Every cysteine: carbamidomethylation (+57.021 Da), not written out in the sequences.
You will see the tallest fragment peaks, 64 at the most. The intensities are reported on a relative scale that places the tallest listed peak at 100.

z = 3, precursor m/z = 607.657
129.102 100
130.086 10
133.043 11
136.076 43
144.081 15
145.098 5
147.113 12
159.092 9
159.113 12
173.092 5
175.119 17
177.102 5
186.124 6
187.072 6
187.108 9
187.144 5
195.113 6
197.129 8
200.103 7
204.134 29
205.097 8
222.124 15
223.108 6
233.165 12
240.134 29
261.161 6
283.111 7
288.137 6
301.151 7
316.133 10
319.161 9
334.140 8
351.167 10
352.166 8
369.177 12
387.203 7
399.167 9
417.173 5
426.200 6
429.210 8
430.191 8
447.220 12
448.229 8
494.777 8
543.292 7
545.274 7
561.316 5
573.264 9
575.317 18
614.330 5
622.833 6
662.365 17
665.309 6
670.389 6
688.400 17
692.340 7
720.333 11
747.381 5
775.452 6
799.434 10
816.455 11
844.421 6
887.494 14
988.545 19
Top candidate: [Gln->pyro-Glu]-QKEGFFLTAQLKQDGK
Posterior probability: 99%
Formula: C83H129N21O25 | Calculated monoisotopic mass: 1819.9468 Da | Explained intensity: 67% | Protein match: Thrombospondin-2 (THBS2, P35442) | Location: 80-95 | Observed mass: 1819.949 Da | Order taken from the database: Q1-K2
Assigned peaks:
ion	m/z
y1	147.11
y2	204.13
y3	319.16
y4	447.22
y5	575.32
y6	688.40
y7	816.46
y8	887.49
y9	988.55
y9(2+)	494.78
b2	240.13
b3	369.18
b4	426.20
b5	573.26
b6	720.33
y1-H2O	129.10
y1-NH3	130.09
y2-H2O	186.12
y2-NH3	187.11
y3-H2O	301.15
y4-H2O	429.21
y4-NH3	430.19
y6-H2O	670.39
y7-NH3	799.43
b2-H2O	222.12
b2-NH3	223.11
b3-H2O	351.17
a5	545.27
a6	692.34
internal TA-CO	145.10
internal TA	173.09
internal GF-CO	177.10
internal EG	187.07
internal AQ	200.10
internal GF	205.10
internal FL-CO	233.17
internal FL	261.16
internal EGF	334.14
internal GFF	352.17

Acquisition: Material from Homo sapiens was analysed. The sample: strain: primary adipose-derived stem cells; medium: StemPro E8 serum- and albumin-free medium; time: 24 h preconditioning; method: nanoUPLC C18 reversed phase, Q Exactive Plus, positive mode, label-free. The protease used was trypsin. Fragmentation | HCD.